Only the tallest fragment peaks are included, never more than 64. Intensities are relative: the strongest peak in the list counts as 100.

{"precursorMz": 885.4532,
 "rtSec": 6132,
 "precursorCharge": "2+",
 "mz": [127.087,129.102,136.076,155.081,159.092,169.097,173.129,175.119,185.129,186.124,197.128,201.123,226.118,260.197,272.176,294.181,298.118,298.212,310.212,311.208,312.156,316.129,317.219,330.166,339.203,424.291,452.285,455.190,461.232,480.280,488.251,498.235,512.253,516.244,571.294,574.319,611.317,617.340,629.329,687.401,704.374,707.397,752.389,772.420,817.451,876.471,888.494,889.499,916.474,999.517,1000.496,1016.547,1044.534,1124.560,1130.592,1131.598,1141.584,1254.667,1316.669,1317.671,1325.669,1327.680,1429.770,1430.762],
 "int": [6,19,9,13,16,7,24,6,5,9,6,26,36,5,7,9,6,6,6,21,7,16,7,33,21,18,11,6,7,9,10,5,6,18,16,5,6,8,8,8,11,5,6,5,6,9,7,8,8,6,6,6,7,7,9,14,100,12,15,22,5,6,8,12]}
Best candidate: TVEWLPQNDLLANEK (prob. 99%)
Modifications: none | Calculated mass: 1768.8996 Da | Intensity explained: 57% | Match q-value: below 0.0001 | Order not shown by the fragments: T1-V2, N8-D9, A12-K15
Interpreted peaks: 461.23 = y(4), 574.32 = y(5) +L, 687.40 = y(6) +L, 916.47 = y(8) +ND, 1044.53 = y(9) +Q, 1141.58 = y(10) +P, 571.29 = y(10) 2+, 1254.67 = y(11) +L, 201.12 = b(2) +TV, 330.17 = b(3) +E, 516.24 = b(4) +W, 629.33 = b(5) +L, 129.10 = y(1)-H2O, 1124.56 = y(10)-NH3, 312.16 = b(3)-H2O, 498.24 = b(4)-H2O, 611.32 = b(5)-H2O, 173.13 = a(2), 488.25 = a(4), 185.13 = internal-LA, 226.12 = internal-PQ, 298.12 = internal-EW-H2O, 298.21 = internal-LLA, 316.13 = internal-EW, 339.20 = internal-LPQ, 455.19 = internal-PQND, 159.09 = imm W

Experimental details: The sample is from Nematostella vectensis. Digestion protease: trypsin. The instrument in this experiment was Q Exactive; ions were fragmented by HCD.